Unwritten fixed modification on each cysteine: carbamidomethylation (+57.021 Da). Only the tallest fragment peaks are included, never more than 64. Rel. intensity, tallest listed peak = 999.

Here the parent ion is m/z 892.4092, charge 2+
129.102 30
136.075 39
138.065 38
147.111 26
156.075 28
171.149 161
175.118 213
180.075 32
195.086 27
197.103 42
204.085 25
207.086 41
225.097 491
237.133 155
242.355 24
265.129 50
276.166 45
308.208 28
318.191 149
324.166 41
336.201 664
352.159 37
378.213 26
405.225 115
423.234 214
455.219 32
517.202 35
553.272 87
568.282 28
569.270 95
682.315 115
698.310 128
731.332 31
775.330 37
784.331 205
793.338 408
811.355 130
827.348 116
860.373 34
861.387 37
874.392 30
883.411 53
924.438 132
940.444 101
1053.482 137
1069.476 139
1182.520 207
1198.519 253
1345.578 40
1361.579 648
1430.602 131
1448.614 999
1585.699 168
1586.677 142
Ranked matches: not identified
Measured neutral mass: 1782.804 Da

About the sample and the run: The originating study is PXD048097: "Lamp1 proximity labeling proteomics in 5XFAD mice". The sample was sourced from Mus musculus. Recorded for this sample: treatment: proximity labeling with Lamp1 bait. The proteins underwent trypsin digestion. Instrument = Q Exactive; fragmentation = HCD.